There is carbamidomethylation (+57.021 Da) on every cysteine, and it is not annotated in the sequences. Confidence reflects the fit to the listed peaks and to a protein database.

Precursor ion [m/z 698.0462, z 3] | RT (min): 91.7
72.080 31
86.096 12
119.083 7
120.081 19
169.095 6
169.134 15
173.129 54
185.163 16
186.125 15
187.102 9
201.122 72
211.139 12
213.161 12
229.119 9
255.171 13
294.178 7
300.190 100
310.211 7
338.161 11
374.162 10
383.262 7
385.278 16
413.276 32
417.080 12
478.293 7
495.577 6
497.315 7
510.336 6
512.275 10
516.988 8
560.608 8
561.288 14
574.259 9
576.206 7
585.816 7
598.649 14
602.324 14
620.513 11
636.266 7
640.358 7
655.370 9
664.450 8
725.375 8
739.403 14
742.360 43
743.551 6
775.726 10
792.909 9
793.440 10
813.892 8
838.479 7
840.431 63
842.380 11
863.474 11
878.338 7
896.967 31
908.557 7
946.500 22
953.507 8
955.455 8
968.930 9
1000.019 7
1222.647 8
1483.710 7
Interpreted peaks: 842.380 (y9); 955.455 (y10 +I); 1483.710 (y15); 742.360 (y15^2); 840.431 (y17^2 +PV); 896.967 (y18^2 +L); 946.500 (y19^2 +V); 201.122 (b2 +SL); 300.190 (b3 +V); 413.276 (b4 +L); 510.336 (b5 +P); 173.129 (a2); 385.278 (a4); 169.095 (int. PA); 185.163 (int. LV-28); 213.161 (int. LV); 229.119 (int. IN[Deamidated]); 294.178 (int. PVP); 310.211 (int. VLP); 72.080 (V immonium); 86.096 (L/I immonium); 120.081 (F immonium)
Proposed sequence: SLVLPVPAFNVIN[Deamidated]GGSHAGNK
Probability correct: 70%
Next best: SLVLPVPAFNVINGGSHAGN[Deamidated]K (confidence 10%)
The peaks do not settle the modification site.

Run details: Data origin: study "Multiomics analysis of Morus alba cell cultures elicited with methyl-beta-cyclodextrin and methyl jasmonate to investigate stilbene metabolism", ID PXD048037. organism=Morus alba. Conditions of this sample: material: suspension culture cells; extract: total protein, phenol extraction, tryptic digest. Proteolysis: trypsin. For these measurements the instrument was 6550 iFunnel Q-TOF LC/MS and fragmentation was done by CID.